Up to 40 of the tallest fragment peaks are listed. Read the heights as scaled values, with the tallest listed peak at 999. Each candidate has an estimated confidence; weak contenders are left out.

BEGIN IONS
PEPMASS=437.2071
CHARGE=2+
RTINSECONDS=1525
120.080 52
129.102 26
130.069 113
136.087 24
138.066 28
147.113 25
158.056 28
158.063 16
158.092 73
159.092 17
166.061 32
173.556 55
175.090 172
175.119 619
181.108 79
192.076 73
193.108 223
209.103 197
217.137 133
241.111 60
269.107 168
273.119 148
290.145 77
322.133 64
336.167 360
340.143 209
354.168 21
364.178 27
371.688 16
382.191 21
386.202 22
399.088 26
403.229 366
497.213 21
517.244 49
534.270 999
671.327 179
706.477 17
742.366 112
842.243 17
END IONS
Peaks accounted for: 158.092 is y1-17 | 175.090 is a2 | 175.119 is y1 | 181.108 is internal AH-28 | 209.103 is internal AH | 241.111 is internal HM-28 | 269.107 is internal HM | 273.119 is y2-17 | 290.145 is y2 | 322.133 is b3-18 | 336.167 is y5^2 | 340.143 is b3 | 371.688 is y6^2 | 382.191 is internal HMI | 386.202 is y3-17 | 403.229 is y3 | 497.213 is internal HMID | 517.244 is y4-17 | 534.270 is y4 | 671.327 is y5 | 742.366 is y6
Possible identities:
1. MAHMIDR (confidence 0.99)
Modified residues: none; Calculated monoisotopic mass: 872.3997 Da; Error: -0.0 ppm; Explained intensity: 81%; Bonds covered: 6 of 6; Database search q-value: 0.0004; Precursor neutral mass: 872.400 Da; Stretches of unproven order: none

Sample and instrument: Peptides were produced with trypsin as the protease. Instrument | Orbitrap Fusion.